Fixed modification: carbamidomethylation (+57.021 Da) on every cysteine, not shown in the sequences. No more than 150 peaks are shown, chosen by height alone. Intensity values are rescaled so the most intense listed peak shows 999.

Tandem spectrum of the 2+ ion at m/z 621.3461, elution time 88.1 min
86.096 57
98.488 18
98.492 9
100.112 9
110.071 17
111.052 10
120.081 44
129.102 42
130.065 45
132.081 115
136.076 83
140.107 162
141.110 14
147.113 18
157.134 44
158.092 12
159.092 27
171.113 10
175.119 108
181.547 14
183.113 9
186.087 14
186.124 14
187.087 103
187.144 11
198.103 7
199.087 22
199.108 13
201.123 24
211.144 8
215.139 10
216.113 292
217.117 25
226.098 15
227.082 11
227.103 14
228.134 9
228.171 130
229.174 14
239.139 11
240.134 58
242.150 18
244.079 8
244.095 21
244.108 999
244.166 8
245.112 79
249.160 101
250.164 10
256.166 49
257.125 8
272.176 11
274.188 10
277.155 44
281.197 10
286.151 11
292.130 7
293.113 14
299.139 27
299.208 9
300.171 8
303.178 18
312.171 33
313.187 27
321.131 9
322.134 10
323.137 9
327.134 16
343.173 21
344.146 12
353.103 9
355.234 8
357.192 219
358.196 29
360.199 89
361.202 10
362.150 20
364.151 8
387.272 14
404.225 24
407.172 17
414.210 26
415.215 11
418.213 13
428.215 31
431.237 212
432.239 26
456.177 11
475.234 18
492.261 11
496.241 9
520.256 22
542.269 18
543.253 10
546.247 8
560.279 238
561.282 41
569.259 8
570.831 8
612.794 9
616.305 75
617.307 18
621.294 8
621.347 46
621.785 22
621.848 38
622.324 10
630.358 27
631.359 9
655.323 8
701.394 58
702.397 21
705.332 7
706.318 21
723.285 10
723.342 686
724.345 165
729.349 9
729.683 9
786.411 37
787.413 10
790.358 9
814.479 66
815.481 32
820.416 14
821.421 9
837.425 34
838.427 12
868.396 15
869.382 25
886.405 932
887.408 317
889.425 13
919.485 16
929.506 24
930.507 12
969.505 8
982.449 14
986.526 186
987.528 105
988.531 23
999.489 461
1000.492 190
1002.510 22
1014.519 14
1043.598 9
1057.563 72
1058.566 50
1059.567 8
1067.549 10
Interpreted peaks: 175.119 y1 +R | 274.188 y2 +V | 387.272 y3 +L | 630.358 y5 +NE | 701.394 y6 +A | 814.479 y7 +L | 929.506 y8 +D | 986.526 y9 +G | 1057.563 y10 +A | 256.166 b2 +K(prop)A | 313.187 b3 +G | 428.215 b4 +D | 158.092 y1-NH3 | 969.505 y9-NH3 | 239.139 b2-NH3 | 157.134 a1 | 228.171 a2 | 621.347 p^2 | 86.096 imm L/I | 229.174 a2 iso1 | 621.848 p^2 iso1 | 631.359 y5 iso1 | 702.397 y6 iso1 | 815.481 y7 iso1 | 930.507 y8 iso1 | 987.528 y9 iso1 | 988.531 y9 iso2 | 1058.566 y10 iso1 | 1059.567 y10 iso2
Sequence: K(prop)AGDLANELVR 40%

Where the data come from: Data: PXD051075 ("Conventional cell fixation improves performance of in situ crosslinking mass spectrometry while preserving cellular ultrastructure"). The study covers Escherichia coli and Homo sapiens. Proteins were digested with trypsin. Fragmentation was carried out by HCD, with Orbitrap Eclipse as the instrument.